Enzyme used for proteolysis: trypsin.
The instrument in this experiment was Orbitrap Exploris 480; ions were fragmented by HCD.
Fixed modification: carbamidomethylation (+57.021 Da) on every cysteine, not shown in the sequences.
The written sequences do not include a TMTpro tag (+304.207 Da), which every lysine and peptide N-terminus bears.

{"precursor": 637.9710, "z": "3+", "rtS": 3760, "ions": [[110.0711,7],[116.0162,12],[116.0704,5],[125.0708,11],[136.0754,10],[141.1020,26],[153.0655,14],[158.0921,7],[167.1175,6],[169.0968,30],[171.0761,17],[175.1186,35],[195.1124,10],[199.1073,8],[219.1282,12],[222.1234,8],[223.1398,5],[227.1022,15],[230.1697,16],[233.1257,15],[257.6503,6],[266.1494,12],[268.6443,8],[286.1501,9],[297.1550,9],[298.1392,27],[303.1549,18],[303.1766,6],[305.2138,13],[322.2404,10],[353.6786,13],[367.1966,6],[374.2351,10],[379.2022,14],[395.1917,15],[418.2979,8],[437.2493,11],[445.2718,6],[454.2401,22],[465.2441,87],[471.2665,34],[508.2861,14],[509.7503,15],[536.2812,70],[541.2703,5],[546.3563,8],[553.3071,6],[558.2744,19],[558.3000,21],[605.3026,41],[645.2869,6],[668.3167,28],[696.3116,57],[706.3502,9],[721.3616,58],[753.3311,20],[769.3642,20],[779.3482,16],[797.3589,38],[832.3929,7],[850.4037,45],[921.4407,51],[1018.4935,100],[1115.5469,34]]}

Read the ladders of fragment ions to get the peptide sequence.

A precursor at m/z 637.9710 with charge 3+ means a neutral mass of 1910.891 Da.

y series, reading in from the C-terminus, initial value water plus a proton (19.018):
y1 175.1186: +156.1008 = R
y2 303.1766: +128.0580 = Q
y4 471.2665: +168.0899 = possibly A + P
y5 558.3000: +87.0335 = S
y6 721.3616: +163.0616 = Y
y7 850.4037: +129.0421 = E
y8 921.4407: +71.0370 = A
y9 1018.4935: +97.0528 = P
y10 1115.5469: +97.0534 = P
How far from the last y ion to MH+? 796.35 = unidentified residues

The b-ion series, read from the N-terminus, with a start of 1.007 (one proton):
b1 465.2441: +464.2368 = C(+57.02) with the terminal +304.21
b2 536.2812: +71.0371 = A
b3 696.3116: +160.0304 = C(+57.02)
b4 797.3589: +101.0473 = T

Sequence with mass gaps: CACTPPAEYS{168.0899}QR.

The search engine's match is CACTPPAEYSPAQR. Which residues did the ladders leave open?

168.0899: PA, 168.090 by calculation
The whole peptide comes to 1910.894 Da, against 1910.891 measured.

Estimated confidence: 99%
Peak annotations: Y immonium 136.08, internal-PA-CO 141.10, y(1)-NH3 158.09, internal-PP-CO 167.12, internal-PA 169.10, y(1) 175.12, internal-PP 195.11, internal-TP 199.11, internal-PPA 266.15, y(2)-NH3 286.15, internal-PAQ 297.16, internal-PAE 298.14, y(2) 303.18, cleaved tag 305.21, internal-TPPA 367.20, internal-PPAE 395.19, a(1) 437.25, y(4)-NH3 454.24, b(1) 465.24, y(4) 471.27, a(2) 508.29, y(9) 2+ 509.75, b(2) 536.28, y(5)-NH3 541.27, y(10) 2+ 558.27, y(5) 558.30, internal-PPAEYS 645.29, a(3) 668.32, b(3) 696.31, y(6) 721.36, a(4) 769.36, b(4)-H2O 779.35, b(4) 797.36, y(7)-H2O 832.39, y(7) 850.40, y(8) 921.44, y(9) 1018.49, y(10) 1115.55